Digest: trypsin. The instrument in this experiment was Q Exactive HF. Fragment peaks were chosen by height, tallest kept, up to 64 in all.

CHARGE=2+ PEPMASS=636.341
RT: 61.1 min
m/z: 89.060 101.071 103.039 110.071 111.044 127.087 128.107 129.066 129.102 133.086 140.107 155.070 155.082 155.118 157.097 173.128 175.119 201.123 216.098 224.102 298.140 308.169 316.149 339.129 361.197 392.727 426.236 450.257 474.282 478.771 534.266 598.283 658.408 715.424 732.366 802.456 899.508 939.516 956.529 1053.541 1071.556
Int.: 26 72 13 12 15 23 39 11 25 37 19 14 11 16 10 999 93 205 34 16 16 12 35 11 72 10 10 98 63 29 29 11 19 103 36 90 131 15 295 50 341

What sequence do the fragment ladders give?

A precursor at m/z 636.341 with charge 2+ means a neutral mass of 1270.667 Da.

y series (read from the C-terminus; start 19.018, water plus a proton):
y1 175.119: +156.101 = R
y2 361.197: +186.078 = W
y3 474.282: +113.085 = L/I
y? 658.408: +184.126 = a gap, perhaps A + L/I
y? 715.424: +57.016 = G
y? 802.456: +87.032 = S
y? 899.508: +97.052 = P
y? 956.529: +57.021 = G
y? 1071.556: +115.027 = D
Last y ion to MH+: 200.12 = a gap, perhaps L/I + S, or T + V

In the b series, reading runs from the N-terminus and begins at a proton (1.007):
b2 201.123: +200.116 = a gap, perhaps L/I + S, or T + V
b3 316.149: +115.026 = D

Putting the steps together: [gap 200.116]DGPSG[gap 184.126]LWR. This is not a full sequence. Mass does not tell L from I, so L stands for either.

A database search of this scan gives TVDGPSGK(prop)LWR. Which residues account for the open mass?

200.116 Da is TV, whose residues add up to 200.116.
184.126 Da is K(prop), whose residues add up to 184.121.
Peptide mass: 1270.667 Da (calculated).

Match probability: 0.90
Interpreted peaks: 175.119 = y1, 361.197 = y2, 474.282 = y3, 658.408 = y4, 715.424 = y5, 802.456 = y6, 899.508 = y7, 450.257 = y7 2+, 956.529 = y8, 478.771 = y8 2+, 1071.556 = y9, 201.123 = b2, 316.149 = b3, 392.727 = y6-H2O 2+, 1053.541 = y9-H2O, 298.140 = b3-H2O, 173.128 = a2, 127.087 = GP-CO internal, 155.082 = GP internal, 426.236 = PSGK(prop) internal